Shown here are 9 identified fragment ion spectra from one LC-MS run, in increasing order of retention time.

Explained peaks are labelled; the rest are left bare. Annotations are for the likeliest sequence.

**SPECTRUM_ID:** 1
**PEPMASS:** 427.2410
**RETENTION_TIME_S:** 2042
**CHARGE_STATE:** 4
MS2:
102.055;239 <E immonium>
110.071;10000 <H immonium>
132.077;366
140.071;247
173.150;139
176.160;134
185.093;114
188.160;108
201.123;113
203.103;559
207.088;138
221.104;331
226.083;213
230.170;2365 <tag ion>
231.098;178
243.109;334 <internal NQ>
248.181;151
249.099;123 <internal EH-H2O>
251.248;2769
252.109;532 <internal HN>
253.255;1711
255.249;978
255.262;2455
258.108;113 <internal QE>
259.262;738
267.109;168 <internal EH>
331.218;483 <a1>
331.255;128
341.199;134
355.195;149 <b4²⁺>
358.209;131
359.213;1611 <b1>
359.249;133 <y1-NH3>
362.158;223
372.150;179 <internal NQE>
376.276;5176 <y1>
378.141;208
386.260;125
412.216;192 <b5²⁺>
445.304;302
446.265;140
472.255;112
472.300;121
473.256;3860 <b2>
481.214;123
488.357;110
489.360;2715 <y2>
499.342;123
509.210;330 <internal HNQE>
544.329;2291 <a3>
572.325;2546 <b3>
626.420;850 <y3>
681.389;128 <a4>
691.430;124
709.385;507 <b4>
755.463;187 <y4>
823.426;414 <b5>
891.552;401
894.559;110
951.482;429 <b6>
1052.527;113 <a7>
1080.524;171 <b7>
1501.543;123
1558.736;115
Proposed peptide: [+229.1629]-ENVHNQEHIK[+229.1629]
Confidence: near certain, 99%
Could also be: none
Elemental formula: C68[13C]8H122N20[15N]2O22
Theoretical neutral mass: 1704.9313 Da
Matched intensity: 72%

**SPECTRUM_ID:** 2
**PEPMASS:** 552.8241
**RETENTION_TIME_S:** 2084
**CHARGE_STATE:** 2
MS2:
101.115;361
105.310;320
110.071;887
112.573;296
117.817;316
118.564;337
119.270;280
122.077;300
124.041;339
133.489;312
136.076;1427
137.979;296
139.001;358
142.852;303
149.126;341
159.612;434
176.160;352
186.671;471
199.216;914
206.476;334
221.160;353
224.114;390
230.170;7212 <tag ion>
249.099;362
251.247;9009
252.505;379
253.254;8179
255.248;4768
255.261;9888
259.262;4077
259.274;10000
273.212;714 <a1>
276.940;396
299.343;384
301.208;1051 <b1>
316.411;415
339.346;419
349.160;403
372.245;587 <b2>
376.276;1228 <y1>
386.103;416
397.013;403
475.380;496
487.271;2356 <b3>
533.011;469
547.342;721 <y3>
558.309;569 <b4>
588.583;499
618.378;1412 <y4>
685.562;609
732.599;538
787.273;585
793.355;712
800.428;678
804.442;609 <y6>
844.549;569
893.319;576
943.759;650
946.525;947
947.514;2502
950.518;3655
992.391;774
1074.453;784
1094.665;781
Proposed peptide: [+229.1629]-AADAGNK[+229.1629]
Confidence: very likely, 90%
Could also be: none
Elemental formula: C41[13C]8H83N11[15N]2O15
Theoretical neutral mass: 1103.6341 Da
Matched intensity: 18%

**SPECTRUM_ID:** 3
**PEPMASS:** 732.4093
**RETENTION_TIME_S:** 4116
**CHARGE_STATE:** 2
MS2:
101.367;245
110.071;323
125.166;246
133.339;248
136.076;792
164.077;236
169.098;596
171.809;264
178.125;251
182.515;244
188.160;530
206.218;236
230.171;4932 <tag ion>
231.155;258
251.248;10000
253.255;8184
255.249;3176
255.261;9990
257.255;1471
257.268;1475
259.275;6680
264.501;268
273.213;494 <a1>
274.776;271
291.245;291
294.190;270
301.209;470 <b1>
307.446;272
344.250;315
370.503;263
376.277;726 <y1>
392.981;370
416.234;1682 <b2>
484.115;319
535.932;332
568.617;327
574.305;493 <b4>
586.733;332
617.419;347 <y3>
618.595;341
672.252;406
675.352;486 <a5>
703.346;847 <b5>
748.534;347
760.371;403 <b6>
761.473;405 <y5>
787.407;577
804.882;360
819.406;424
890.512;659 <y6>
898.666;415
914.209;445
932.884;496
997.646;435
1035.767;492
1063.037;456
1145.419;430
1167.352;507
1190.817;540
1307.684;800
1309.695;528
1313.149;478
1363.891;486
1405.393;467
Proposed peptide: [+229.1629]-ADSAEGSLQK[+229.1629]
Confidence: very likely, 90%
Could also be: none
Elemental formula: C56[13C]8H108N14[15N]2O22
Theoretical neutral mass: 1462.8033 Da
Matched intensity: 17%

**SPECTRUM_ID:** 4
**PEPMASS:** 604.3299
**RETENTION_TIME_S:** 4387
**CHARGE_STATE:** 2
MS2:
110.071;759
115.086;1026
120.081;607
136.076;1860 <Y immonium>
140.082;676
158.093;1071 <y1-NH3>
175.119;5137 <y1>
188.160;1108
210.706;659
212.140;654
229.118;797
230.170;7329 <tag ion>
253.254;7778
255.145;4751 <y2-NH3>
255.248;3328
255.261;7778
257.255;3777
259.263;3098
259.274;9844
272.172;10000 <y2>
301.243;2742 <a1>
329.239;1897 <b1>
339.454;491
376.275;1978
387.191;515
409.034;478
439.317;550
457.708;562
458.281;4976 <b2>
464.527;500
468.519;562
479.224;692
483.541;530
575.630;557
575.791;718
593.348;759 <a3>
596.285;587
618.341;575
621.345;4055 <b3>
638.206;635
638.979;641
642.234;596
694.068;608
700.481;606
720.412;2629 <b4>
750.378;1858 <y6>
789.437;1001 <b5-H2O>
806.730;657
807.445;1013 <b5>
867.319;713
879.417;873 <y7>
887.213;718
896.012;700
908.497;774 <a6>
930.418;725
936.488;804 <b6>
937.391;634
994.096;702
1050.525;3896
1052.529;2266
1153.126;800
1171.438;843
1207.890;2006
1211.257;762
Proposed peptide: [+229.1629]-VEYVSEPR
Confidence: near certain, 99%
Could also be: none
Elemental formula: C51[13C]4H87N12[15N]O17
Theoretical neutral mass: 1206.6447 Da
Matched intensity: 43%

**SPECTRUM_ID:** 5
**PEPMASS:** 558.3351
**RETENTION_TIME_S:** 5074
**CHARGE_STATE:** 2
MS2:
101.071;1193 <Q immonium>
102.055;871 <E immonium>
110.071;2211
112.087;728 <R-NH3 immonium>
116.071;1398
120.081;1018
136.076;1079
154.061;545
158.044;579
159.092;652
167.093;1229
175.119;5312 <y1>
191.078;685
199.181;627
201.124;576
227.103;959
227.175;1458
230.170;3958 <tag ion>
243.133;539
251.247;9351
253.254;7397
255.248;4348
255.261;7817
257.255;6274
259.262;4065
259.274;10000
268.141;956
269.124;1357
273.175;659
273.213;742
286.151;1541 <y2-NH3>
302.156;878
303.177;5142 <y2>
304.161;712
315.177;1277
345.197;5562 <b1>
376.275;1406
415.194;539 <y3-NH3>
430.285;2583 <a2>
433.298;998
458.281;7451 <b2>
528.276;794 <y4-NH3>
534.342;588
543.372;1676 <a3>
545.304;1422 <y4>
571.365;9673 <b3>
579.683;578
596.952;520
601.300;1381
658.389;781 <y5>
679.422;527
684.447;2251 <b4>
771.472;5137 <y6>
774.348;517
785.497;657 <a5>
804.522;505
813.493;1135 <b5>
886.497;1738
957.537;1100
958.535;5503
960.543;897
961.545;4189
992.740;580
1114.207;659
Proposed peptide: [+229.1629]-DIIIEQR
Confidence: near certain, 98%
Could also be: none
Elemental formula: C46[13C]4H87N12[15N]O15
Theoretical neutral mass: 1114.6549 Da
Matched intensity: 39%

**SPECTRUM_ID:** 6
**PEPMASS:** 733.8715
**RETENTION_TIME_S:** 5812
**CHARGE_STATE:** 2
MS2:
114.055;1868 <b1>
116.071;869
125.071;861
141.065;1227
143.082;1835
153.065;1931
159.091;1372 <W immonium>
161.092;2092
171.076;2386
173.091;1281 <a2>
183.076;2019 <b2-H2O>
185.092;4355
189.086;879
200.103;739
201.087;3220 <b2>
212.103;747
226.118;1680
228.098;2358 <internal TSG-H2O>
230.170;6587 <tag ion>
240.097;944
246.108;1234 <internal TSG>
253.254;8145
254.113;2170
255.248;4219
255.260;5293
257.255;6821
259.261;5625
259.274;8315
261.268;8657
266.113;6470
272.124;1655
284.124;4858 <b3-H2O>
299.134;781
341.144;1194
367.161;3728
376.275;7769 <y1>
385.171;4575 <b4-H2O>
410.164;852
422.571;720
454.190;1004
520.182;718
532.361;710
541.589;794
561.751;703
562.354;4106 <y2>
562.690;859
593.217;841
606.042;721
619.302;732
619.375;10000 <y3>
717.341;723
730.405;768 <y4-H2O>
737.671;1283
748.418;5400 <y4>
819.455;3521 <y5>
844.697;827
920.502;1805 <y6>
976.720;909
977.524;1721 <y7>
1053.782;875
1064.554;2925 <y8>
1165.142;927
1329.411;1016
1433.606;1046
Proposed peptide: [+42.0106]-ASTTSGTAEGWK[+229.1629]
Confidence: near certain, 99%
Could also be: none
Elemental formula: C60[13C]4H100N15[15N]O23
Theoretical neutral mass: 1465.7252 Da
Matched intensity: 40%

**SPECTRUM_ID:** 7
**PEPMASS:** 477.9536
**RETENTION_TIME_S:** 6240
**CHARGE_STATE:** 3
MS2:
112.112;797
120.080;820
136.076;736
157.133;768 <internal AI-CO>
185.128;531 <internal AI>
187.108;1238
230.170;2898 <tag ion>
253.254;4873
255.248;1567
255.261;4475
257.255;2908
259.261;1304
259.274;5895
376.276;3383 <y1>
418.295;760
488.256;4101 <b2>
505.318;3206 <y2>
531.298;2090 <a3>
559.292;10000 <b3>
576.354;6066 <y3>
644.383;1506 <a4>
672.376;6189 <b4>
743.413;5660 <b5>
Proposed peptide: [+229.1629]-EEAIALAEK[+229.1629]
Confidence: near certain, 99%
Could also be: none
Elemental formula: C58[13C]8H112N12[15N]2O20
Theoretical neutral mass: 1430.8386 Da
Matched intensity: 65%

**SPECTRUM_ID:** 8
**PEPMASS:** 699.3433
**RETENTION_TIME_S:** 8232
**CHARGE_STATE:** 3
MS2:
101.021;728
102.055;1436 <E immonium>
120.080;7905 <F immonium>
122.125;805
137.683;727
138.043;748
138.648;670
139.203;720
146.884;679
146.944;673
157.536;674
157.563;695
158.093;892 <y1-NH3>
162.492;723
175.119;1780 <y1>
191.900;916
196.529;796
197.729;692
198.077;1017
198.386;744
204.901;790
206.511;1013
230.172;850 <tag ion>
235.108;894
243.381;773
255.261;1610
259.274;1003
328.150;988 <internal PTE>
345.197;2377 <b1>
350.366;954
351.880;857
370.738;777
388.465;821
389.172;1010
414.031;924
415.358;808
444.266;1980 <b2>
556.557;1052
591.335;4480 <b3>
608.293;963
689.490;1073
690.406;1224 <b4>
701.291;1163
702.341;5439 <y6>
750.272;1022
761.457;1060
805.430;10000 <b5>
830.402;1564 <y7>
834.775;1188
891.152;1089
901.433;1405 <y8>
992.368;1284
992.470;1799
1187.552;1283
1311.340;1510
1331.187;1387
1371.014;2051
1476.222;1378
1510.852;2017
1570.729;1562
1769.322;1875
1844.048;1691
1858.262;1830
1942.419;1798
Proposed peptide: [+229.1629]-DVFVDFENAQPTEAER
Confidence: near certain, 99%
Could also be: none
Elemental formula: C89[13C]4H139N22[15N]O32
Theoretical neutral mass: 2095.0061 Da
Matched intensity: 44%

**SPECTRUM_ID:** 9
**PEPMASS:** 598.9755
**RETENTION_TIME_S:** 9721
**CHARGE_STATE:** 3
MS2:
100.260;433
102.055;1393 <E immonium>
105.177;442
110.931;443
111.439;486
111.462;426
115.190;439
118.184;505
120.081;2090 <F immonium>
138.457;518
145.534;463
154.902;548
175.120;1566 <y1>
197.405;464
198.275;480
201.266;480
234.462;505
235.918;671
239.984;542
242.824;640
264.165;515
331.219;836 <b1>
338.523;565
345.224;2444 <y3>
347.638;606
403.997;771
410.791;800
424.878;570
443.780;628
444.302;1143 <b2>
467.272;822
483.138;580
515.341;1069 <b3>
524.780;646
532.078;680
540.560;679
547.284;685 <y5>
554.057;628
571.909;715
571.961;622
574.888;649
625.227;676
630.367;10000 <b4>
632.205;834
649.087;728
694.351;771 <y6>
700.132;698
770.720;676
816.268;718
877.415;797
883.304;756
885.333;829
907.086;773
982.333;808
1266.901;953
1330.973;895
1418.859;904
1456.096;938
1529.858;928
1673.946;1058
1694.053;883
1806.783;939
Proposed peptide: [+229.1629]-TIADLENDFSDGLR
Confidence: near certain, 99%
Could also be: none
Elemental formula: C74[13C]4H124N19[15N]O28
Theoretical neutral mass: 1793.8998 Da
Matched intensity: 39%

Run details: Sample from Mytilus galloprovincialis. Sample details: run type: fraction series; material: hemocytes; tmt mix: 5 control and 5 Vibrio splendidus infected pools; fraction: high pH fraction 3. The digesting enzyme was trypsin. Instrument for these spectra: LTQ Orbitrap Elite.